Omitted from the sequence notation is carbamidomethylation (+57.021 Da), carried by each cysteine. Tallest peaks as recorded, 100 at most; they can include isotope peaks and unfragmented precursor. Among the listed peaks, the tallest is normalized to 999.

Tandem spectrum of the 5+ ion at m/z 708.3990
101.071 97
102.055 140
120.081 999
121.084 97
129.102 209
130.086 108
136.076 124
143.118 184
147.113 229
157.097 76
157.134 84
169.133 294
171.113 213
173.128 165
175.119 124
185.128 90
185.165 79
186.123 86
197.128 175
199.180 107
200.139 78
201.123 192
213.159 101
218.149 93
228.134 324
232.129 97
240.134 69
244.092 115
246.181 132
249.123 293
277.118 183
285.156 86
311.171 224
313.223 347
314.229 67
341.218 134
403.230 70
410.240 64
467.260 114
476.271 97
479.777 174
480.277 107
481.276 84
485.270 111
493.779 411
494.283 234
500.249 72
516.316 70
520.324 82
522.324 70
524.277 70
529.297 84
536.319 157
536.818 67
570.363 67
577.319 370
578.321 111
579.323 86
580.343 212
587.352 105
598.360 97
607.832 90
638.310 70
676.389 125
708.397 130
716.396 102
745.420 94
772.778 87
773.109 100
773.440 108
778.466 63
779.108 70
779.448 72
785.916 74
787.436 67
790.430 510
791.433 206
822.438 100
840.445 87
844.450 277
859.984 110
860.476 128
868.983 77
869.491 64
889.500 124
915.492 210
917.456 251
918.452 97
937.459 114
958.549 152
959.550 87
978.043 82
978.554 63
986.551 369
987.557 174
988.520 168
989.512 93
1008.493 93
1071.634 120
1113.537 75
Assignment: IGGIGTVPVGRVETGVLKPGM[+15.9949]VVTFAPVNVTTEVK
Assignment confidence: 90%
Not ruled out: nothing close
Chemical formula: C159H269N41O47S; Monoisotopic mass: 3536.9640 Da; Precursor neutral mass: 3536.959 Da; Order taken from the database: I1-G2, G5-V7, P8-F25, T32-E33
Interpreted peaks: 102.055 Imm-E | 120.081 Imm-F | 121.084 Imm-F isotope | 129.102 y1-H2O | 130.086 y1-NH3 | 143.118 a2 | 147.113 y1 | 157.097 VG internal | 169.133 VP-CO internal | 171.113 b2 | 173.128 TV-CO internal | 185.165 VL-CO internal | 197.128 VP internal | 200.139 a3 | 201.123 TV internal | 213.159 VL internal | 228.134 b3 | 246.181 y2 | 249.123 TF internal | 285.156 GGIG internal | 311.171 PVN internal | 313.223 a4 | 314.229 a4 isotope | 341.218 b4 | 410.240 PVNV internal | 476.271 y4 | 485.270 y9-NH3²⁺ | 493.779 y9²⁺ | 494.283 y9²⁺ isotope | 500.249 PGM[+15.9949]VV internal | 529.297 y10²⁺ | 570.363 a7 | 577.319 y5 | 578.321 y5 isotope | 579.323 y5 2nd isotope | 580.343 b7-H2O | 598.360 b7 | 676.389 y6 | 708.397 precursor⁵⁺ | 790.430 y7 | 791.433 y7 isotope | 889.500 y8 | 986.551 y9 | 987.557 y9 isotope

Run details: Sample source (organism): Homo sapiens. Recorded for this sample: material: cell line; strain: TYKNUCP. Protease used: trypsin. Which fragmentation method? HCD.